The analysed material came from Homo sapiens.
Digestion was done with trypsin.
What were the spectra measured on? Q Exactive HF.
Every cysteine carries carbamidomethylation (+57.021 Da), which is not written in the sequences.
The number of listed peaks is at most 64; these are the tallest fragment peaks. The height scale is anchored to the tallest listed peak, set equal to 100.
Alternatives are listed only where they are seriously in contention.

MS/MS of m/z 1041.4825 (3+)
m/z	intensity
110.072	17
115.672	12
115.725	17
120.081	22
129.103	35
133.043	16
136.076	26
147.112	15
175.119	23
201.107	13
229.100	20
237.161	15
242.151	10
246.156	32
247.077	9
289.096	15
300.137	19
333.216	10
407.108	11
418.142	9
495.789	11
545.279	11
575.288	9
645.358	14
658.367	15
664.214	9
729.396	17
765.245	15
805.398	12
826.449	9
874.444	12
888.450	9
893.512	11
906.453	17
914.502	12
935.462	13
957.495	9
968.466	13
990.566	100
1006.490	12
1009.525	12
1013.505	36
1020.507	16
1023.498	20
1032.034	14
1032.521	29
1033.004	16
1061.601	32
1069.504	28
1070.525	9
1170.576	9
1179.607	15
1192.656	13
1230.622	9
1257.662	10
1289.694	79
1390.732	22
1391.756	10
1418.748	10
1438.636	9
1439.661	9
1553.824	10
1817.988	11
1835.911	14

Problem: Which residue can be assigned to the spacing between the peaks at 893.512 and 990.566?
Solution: It works out to 97.054, which fits proline (P) (residue mass 97.053).

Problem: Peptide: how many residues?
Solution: A total of 27 residues.

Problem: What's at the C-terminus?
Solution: Lysine, K.

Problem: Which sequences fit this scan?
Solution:
* MDCQETPEGYKVMYTPMAPGNYLISVK [secure, 99%]

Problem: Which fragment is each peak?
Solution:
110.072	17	?
115.672	12	?
115.725	17	?
120.081	22	?
129.103	35	y1-H2O+
133.043	16	imm C(cam)
136.076	26	imm Y
147.112	15	y1+
175.119	23	?
201.107	13	?
229.100	20	?
237.161	15	?
242.151	10	?
246.156	32	?
247.077	9	b2+
289.096	15	?
300.137	19	int(PMA)
333.216	10	y3+
407.108	11	b3+
418.142	9	int(CQE)
495.789	11	y9++
545.279	11	int(PGNYL)
575.288	9	int(PEGYK)
645.358	14	y12++
658.367	15	?
664.214	9	b5+
729.396	17	?
765.245	15	b6+
805.398	12	?
826.449	9	?
874.444	12	?
888.450	9	?
893.512	11	y8+
906.453	17	?
914.502	12	?
935.462	13	?
957.495	9	?
968.466	13	?
990.566	100	y9+
1006.490	12	?
1009.525	12	?
1013.505	36	?
1020.507	16	?
1023.498	20	?
1032.034	14	?
1032.521	29	?
1033.004	16	?
1061.601	32	y10+
1069.504	28	?
1070.525	9	?
1170.576	9	y21-H2O++
1179.607	15	y21++
1192.656	13	y11+
1230.622	9	?
1257.662	10	?
1289.694	79	y12+
1390.732	22	y13+
1391.756	10	?
1418.748	10	?
1438.636	9	b12+
1439.661	9	?
1553.824	10	y14+
1817.988	11	?
1835.911	14	?

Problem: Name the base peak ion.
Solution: The peak at m/z 990.566 belongs to y9+, i.e. the last 9 residues (PGNYLISVK), charge 1+.

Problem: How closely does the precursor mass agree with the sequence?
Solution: The mass error is -0.4 ppm, as the calculated m/z is 1041.4829.

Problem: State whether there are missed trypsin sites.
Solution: The enzyme failed to cut after K11, giving a count of 1.